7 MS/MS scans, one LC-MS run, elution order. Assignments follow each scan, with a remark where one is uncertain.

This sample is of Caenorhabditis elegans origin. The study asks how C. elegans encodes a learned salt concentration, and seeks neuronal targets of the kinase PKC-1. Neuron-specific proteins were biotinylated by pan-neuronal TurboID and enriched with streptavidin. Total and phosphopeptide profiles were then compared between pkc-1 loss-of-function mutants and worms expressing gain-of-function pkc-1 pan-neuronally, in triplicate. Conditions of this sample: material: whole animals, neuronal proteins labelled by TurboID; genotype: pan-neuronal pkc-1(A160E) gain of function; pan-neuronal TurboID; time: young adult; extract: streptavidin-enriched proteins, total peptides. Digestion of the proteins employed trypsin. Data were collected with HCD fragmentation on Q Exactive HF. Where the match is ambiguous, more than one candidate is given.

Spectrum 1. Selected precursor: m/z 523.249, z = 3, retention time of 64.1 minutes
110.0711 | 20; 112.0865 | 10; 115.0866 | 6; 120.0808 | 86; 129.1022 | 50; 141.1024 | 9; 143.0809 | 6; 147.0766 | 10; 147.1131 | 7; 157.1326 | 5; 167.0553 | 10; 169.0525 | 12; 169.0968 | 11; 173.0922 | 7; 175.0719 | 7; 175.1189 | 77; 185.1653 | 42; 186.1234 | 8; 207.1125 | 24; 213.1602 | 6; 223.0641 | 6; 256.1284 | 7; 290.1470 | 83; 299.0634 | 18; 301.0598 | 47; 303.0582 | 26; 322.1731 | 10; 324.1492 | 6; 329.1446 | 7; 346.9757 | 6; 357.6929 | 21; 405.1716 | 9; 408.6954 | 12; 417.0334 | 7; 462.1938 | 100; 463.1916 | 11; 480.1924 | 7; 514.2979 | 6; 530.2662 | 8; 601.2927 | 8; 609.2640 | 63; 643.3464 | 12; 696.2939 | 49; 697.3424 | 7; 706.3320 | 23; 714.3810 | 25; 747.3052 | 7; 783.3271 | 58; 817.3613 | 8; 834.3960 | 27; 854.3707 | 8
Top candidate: [+57.0215]-LSKQEAASSFGDDR
Est. probability: 0.60
Competing matches: LSK[+57.0215]QEAASSFGDDR - 0.10; something unlisted - 0.30
Interpreted peaks, taking the likeliest candidate:
110.0711 | 20 "unknown"; 112.0865 | 10 "imm R-NH3"; 115.0866 | 6 "int. AA-CO"; 120.0808 | 86 "imm F"; 129.1022 | 50 "unknown"; 141.1024 | 9 "unknown"; 143.0809 | 6 "int. AA"; 147.0766 | 10 "int. SS-CO"; 147.1131 | 7 "unknown"; 157.1326 | 5 "unknown"; 167.0553 | 10 "unknown"; 169.0525 | 12 "unknown"; 169.0968 | 11 "unknown"; 173.0922 | 7 "unknown"; 175.0719 | 7 "int. SS"; 175.1189 | 77 "y1"; 185.1653 | 42 "unknown"; 186.1234 | 8 "unknown"; 207.1125 | 24 "unknown"; 213.1602 | 6 "unknown"; 223.0641 | 6 "unknown"; 256.1284 | 7 "unknown"; 290.1470 | 83 "y2"; 299.0634 | 18 "unknown"; 301.0598 | 47 "unknown"; 303.0582 | 26 "unknown"; 322.1731 | 10 "b5++"; 324.1492 | 6 "unknown"; 329.1446 | 7 "int. QEA"; 346.9757 | 6 "unknown"; 357.6929 | 21 "b6++"; 405.1716 | 9 "y3"; 408.6954 | 12 "unknown"; 417.0334 | 7 "unknown"; 462.1938 | 100 "y4"; 463.1916 | 11 "unknown"; 480.1924 | 7 "unknown"; 514.2979 | 6 "b4"; 530.2662 | 8 "unknown"; 601.2927 | 8 "unknown"; 609.2640 | 63 "y5"; 643.3464 | 12 "b5"; 696.2939 | 49 "y6"; 697.3424 | 7 "unknown"; 706.3320 | 23 "unknown"; 714.3810 | 25 "b6"; 747.3052 | 7 "unknown"; 783.3271 | 58 "y7"; 817.3613 | 8 "unknown"; 834.3960 | 27 "unknown"; 854.3707 | 8 "y8"

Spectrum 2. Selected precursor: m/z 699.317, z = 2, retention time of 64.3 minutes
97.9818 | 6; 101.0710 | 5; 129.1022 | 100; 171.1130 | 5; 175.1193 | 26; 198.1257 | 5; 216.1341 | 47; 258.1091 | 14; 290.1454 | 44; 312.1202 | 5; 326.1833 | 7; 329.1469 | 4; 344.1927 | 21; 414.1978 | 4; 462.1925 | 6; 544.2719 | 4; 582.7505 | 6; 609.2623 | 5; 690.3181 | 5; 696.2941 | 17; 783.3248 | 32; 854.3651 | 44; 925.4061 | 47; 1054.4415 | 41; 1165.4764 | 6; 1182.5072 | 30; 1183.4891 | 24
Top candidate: SKQEAASSFGDDR
Est. probability: 0.99
Interpreted peaks:
97.9818 | 6 "unknown"; 101.0710 | 5 "imm Q"; 129.1022 | 100 "unknown"; 171.1130 | 5 "unknown"; 175.1193 | 26 "y1"; 198.1257 | 5 "b2-H2O"; 216.1341 | 47 "b2"; 258.1091 | 14 "int. QE"; 290.1454 | 44 "y2"; 312.1202 | 5 "unknown"; 326.1833 | 7 "b3-H2O"; 329.1469 | 4 "int. QEA"; 344.1927 | 21 "b3"; 414.1978 | 4 "unknown"; 462.1925 | 6 "y4"; 544.2719 | 4 "b5"; 582.7505 | 6 "y11-H2O++"; 609.2623 | 5 "y5"; 690.3181 | 5 "parent-H2O++"; 696.2941 | 17 "y6"; 783.3248 | 32 "y7"; 854.3651 | 44 "y8"; 925.4061 | 47 "y9"; 1054.4415 | 41 "y10"; 1165.4764 | 6 "y11-NH3"; 1182.5072 | 30 "y11"; 1183.4891 | 24 "unknown"

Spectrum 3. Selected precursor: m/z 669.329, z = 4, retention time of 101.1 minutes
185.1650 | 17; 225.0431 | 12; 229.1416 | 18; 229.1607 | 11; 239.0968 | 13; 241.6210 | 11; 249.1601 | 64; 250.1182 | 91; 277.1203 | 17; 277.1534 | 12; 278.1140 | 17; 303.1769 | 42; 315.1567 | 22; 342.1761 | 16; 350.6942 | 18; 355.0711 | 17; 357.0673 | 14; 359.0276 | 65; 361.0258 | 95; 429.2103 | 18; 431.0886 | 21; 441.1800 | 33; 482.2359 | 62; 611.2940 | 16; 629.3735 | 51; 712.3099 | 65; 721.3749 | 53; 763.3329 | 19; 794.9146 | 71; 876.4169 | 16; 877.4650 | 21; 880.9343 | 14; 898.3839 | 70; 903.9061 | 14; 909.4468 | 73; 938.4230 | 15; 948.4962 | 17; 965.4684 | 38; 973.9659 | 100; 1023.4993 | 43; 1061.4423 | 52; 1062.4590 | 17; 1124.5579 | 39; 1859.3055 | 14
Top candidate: KTN[+0.9840]HFVEGGDFGNREDQINNLLR
Est. probability: 0.85
Competing matches: something unlisted - 0.15
Interpreted peaks:
185.1650 | 17 "unknown"; 225.0431 | 12 "unknown"; 229.1416 | 18 "unknown"; 229.1607 | 11 "unknown"; 239.0968 | 13 "unknown"; 241.6210 | 11 "b4++"; 249.1601 | 64 "unknown"; 250.1182 | 91 "unknown"; 277.1203 | 17 "unknown"; 277.1534 | 12 "unknown"; 278.1140 | 17 "unknown"; 303.1769 | 42 "unknown"; 315.1567 | 22 "b5++"; 342.1761 | 16 "int. INN"; 350.6942 | 18 "unknown"; 355.0711 | 17 "unknown"; 357.0673 | 14 "unknown"; 359.0276 | 65 "unknown"; 361.0258 | 95 "unknown"; 429.2103 | 18 "b7++"; 431.0886 | 21 "unknown"; 441.1800 | 33 "unknown"; 482.2359 | 62 "b4"; 611.2940 | 16 "b5-H2O"; 629.3735 | 51 "y5"; 712.3099 | 65 "unknown"; 721.3749 | 53 "y12++"; 763.3329 | 19 "unknown"; 794.9146 | 71 "y13++"; 876.4169 | 16 "unknown"; 877.4650 | 21 "unknown"; 880.9343 | 14 "y15++"; 898.3839 | 70 "unknown"; 903.9061 | 14 "unknown"; 909.4468 | 73 "y16++"; 938.4230 | 15 "unknown"; 948.4962 | 17 "unknown"; 965.4684 | 38 "unknown"; 973.9659 | 100 "y17++"; 1023.4993 | 43 "y18++"; 1061.4423 | 52 "unknown"; 1062.4590 | 17 "unknown"; 1124.5579 | 39 "unknown"; 1859.3055 | 14 "unknown"

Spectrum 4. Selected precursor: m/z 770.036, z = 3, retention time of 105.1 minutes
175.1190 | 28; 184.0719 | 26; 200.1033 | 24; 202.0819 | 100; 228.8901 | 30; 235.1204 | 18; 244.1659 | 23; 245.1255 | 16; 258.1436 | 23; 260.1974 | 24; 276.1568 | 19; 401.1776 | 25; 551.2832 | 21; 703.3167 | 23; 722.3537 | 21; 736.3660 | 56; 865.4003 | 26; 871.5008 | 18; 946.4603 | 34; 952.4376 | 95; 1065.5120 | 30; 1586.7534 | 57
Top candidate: [+57.0215]-SGAQAIHPGYGFLSENAGFAEK
Est. probability: 0.40
Competing matches: something unlisted - 0.60
Interpreted peaks:
175.1190 | 28 "unknown"; 184.0719 | 26 "b2-H2O"; 200.1033 | 24 "int. AQ"; 202.0819 | 100 "b2"; 228.8901 | 30 "unknown"; 235.1204 | 18 "int. HP"; 244.1659 | 23 "unknown"; 245.1255 | 16 "a3"; 258.1436 | 23 "y2-H2O"; 260.1974 | 24 "unknown"; 276.1568 | 19 "y2"; 401.1776 | 25 "b4"; 551.2832 | 21 "y5"; 703.3167 | 23 "unknown"; 722.3537 | 21 "b7"; 736.3660 | 56 "y7"; 865.4003 | 26 "y8"; 871.5008 | 18 "unknown"; 946.4603 | 34 "unknown"; 952.4376 | 95 "y9"; 1065.5120 | 30 "y10"; 1586.7534 | 57 "y15"

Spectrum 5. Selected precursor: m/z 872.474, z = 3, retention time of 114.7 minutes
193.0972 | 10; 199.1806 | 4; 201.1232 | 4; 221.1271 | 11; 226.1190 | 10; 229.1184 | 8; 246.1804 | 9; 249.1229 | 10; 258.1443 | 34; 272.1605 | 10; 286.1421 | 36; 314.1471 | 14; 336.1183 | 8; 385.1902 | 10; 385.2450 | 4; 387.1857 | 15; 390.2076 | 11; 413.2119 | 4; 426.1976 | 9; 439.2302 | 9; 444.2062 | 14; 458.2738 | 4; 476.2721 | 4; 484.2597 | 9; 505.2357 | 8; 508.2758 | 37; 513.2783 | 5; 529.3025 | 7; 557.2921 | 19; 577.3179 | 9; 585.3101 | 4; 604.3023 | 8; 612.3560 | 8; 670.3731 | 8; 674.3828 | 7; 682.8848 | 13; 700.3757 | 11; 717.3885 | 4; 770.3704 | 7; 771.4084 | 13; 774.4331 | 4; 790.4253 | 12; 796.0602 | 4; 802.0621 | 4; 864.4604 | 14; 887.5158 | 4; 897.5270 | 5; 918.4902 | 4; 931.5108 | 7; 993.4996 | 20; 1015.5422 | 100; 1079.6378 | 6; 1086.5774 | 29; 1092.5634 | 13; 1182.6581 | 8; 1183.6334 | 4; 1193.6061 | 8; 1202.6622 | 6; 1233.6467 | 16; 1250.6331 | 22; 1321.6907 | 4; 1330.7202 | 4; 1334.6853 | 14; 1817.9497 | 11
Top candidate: [+57.0215]-VETGIIKPGMVVTFAPQNVTTEVK
Est. probability: 0.75
Competing matches: something unlisted - 0.25
Interpreted peaks:
193.0972 | 10 "unknown"; 199.1806 | 4 "unknown"; 201.1232 | 4 "int. VT"; 221.1271 | 11 "int. TF-CO"; 226.1190 | 10 "int. PQ"; 229.1184 | 8 "int. EV"; 246.1804 | 9 "y2"; 249.1229 | 10 "int. TF"; 258.1443 | 34 "a2"; 272.1605 | 10 "int. TGI"; 286.1421 | 36 "b2"; 314.1471 | 14 "unknown"; 336.1183 | 8 "unknown"; 385.1902 | 10 "int. PGMV"; 385.2450 | 4 "int. TGII"; 387.1857 | 15 "b3"; 390.2076 | 11 "unknown"; 413.2119 | 4 "unknown"; 426.1976 | 9 "b4-H2O"; 439.2302 | 9 "int. PQNV"; 444.2062 | 14 "b4"; 458.2738 | 4 "unknown"; 476.2721 | 4 "y4"; 484.2597 | 9 "int. PGMVV"; 505.2357 | 8 "unknown"; 508.2758 | 37 "y9++"; 513.2783 | 5 "unknown"; 529.3025 | 7 "unknown"; 557.2921 | 19 "b5"; 577.3179 | 9 "y5"; 585.3101 | 4 "int. PGMVVT"; 604.3023 | 8 "unknown"; 612.3560 | 8 "unknown"; 670.3731 | 8 "b6"; 674.3828 | 7 "unknown"; 682.8848 | 13 "b13-H2O++"; 700.3757 | 11 "unknown"; 717.3885 | 4 "y13++"; 770.3704 | 7 "unknown"; 771.4084 | 13 "unknown"; 774.4331 | 4 "unknown"; 790.4253 | 12 "y7"; 796.0602 | 4 "unknown"; 802.0621 | 4 "unknown"; 864.4604 | 14 "unknown"; 887.5158 | 4 "unknown"; 897.5270 | 5 "unknown"; 918.4902 | 4 "y8"; 931.5108 | 7 "unknown"; 993.4996 | 20 "unknown"; 1015.5422 | 100 "y9"; 1079.6378 | 6 "unknown"; 1086.5774 | 29 "y10"; 1092.5634 | 13 "unknown"; 1182.6581 | 8 "b11"; 1183.6334 | 4 "unknown"; 1193.6061 | 8 "unknown"; 1202.6622 | 6 "unknown"; 1233.6467 | 16 "y11"; 1250.6331 | 22 "unknown"; 1321.6907 | 4 "unknown"; 1330.7202 | 4 "unknown"; 1334.6853 | 14 "y12"; 1817.9497 | 11 "y17"

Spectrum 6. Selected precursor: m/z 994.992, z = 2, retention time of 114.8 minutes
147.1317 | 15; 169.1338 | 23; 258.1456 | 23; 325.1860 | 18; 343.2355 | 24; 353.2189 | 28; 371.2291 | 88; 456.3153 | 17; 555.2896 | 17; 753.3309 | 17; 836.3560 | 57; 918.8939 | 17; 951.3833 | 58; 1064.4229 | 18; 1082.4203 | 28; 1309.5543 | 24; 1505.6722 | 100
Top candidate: ISLGLPVGAVMN[+0.9840]C[+57.0215]ADNTGAK
Est. probability: 0.85
Competing matches: something unlisted - 0.15
Interpreted peaks:
147.1317 | 15 "unknown"; 169.1338 | 23 "unknown"; 258.1456 | 23 "y3-NH3"; 325.1860 | 18 "int. PVGA"; 343.2355 | 24 "a4"; 353.2189 | 28 "b4-H2O"; 371.2291 | 88 "b4"; 456.3153 | 17 "unknown"; 555.2896 | 17 "unknown"; 753.3309 | 17 "unknown"; 836.3560 | 57 "y8"; 918.8939 | 17 "unknown"; 951.3833 | 58 "y9"; 1064.4229 | 18 "y10-H2O"; 1082.4203 | 28 "y10"; 1309.5543 | 24 "y13"; 1505.6722 | 100 "y15"

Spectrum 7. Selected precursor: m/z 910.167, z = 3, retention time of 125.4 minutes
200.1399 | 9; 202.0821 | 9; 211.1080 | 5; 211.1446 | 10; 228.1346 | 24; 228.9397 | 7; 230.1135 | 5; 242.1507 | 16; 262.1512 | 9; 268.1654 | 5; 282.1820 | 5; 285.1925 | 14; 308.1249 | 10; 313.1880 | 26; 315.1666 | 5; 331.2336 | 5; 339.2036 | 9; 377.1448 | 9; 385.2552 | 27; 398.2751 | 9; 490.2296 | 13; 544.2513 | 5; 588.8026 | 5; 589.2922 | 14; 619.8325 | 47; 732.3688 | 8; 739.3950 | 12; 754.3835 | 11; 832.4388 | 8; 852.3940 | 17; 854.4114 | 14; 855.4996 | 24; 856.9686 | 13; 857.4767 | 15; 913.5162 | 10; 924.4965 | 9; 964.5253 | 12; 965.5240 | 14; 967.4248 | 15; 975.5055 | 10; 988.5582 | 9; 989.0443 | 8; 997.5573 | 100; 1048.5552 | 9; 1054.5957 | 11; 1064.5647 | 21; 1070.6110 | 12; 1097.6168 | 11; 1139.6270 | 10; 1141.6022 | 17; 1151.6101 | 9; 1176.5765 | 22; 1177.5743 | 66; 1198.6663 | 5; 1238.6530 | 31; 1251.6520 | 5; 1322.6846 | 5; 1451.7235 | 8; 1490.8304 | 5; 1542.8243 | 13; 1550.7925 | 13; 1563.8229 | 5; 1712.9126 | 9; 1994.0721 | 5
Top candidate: LNSGYSIPAIGLGTWQSKPGEVAAAIK
Est. probability: 0.90
Interpreted peaks:
200.1399 | 9 "a2"; 202.0821 | 9 "unknown"; 211.1080 | 5 "b2-NH3"; 211.1446 | 10 "unknown"; 228.1346 | 24 "b2"; 228.9397 | 7 "unknown"; 230.1135 | 5 "unknown"; 242.1507 | 16 "int. AIG"; 262.1512 | 9 "unknown"; 268.1654 | 5 "unknown"; 282.1820 | 5 "int. IPA"; 285.1925 | 14 "unknown"; 308.1249 | 10 "int. SGY"; 313.1880 | 26 "int. SKP"; 315.1666 | 5 "b3"; 331.2336 | 5 "y3"; 339.2036 | 9 "int. PAIG"; 377.1448 | 9 "unknown"; 385.2552 | 27 "unknown"; 398.2751 | 9 "unknown"; 490.2296 | 13 "unknown"; 544.2513 | 5 "unknown"; 588.8026 | 5 "unknown"; 589.2922 | 14 "unknown"; 619.8325 | 47 "unknown"; 732.3688 | 8 "unknown"; 739.3950 | 12 "unknown"; 754.3835 | 11 "unknown"; 832.4388 | 8 "unknown"; 852.3940 | 17 "unknown"; 854.4114 | 14 "unknown"; 855.4996 | 24 "y9"; 856.9686 | 13 "y17++"; 857.4767 | 15 "y17++ iso1"; 913.5162 | 10 "y18++"; 924.4965 | 9 "unknown"; 964.5253 | 12 "unknown"; 965.5240 | 14 "unknown"; 967.4248 | 15 "unknown"; 975.5055 | 10 "unknown"; 988.5582 | 9 "y20-H2O++"; 989.0443 | 8 "y20-NH3++"; 997.5573 | 100 "y20++"; 1048.5552 | 9 "unknown"; 1054.5957 | 11 "unknown"; 1064.5647 | 21 "unknown"; 1070.6110 | 12 "y11"; 1097.6168 | 11 "y22++"; 1139.6270 | 10 "unknown"; 1141.6022 | 17 "unknown"; 1151.6101 | 9 "unknown"; 1176.5765 | 22 "unknown"; 1177.5743 | 66 "unknown"; 1198.6663 | 5 "y12"; 1238.6530 | 31 "unknown"; 1251.6520 | 5 "unknown"; 1322.6846 | 5 "unknown"; 1451.7235 | 8 "unknown"; 1490.8304 | 5 "unknown"; 1542.8243 | 13 "y15"; 1550.7925 | 13 "unknown"; 1563.8229 | 5 "unknown"; 1712.9126 | 9 "y17"; 1994.0721 | 5 "y20"